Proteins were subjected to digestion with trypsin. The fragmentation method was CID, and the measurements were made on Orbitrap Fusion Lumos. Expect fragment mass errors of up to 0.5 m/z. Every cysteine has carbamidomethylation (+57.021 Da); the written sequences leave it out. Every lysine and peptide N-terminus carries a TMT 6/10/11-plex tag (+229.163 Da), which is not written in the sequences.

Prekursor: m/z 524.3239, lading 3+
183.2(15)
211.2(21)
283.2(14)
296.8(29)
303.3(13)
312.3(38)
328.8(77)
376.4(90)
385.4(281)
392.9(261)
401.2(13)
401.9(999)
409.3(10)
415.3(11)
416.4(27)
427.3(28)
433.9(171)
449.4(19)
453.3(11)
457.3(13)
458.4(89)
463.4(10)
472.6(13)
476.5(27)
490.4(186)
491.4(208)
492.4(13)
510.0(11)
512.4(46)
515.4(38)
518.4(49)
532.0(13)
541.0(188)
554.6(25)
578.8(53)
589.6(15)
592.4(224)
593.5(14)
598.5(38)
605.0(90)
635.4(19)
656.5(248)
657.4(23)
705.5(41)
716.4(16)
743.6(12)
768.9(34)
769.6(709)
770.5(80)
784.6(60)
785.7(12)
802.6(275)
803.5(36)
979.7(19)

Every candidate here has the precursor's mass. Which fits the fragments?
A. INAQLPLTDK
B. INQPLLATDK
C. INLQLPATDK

INAQLPLTDK (A). b and y ions that find a matching peak: 12 for A, 6 for B and 6 for C.

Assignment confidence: confident
Peak identities: y3^2 296.8, b4^2 328.8, y1 376.4, b5^2 385.4, y5-H2O^2 392.9, y5^2 401.9, b6^2 433.9, y6^2 458.4, b7^2 490.4, y2 491.4, y2 13C 492.4, p-H2O^3 518.4, b8^2 541.0, y3 592.4, y3 13C 593.5, b9^2 598.5, b4 656.5, b4 13C 657.4, y4 705.5, b5 769.6, b5 13C 770.5, y5-H2O 784.6, y5-H2O 13C 785.7, y5 802.6, y5 13C 803.5, b7 979.7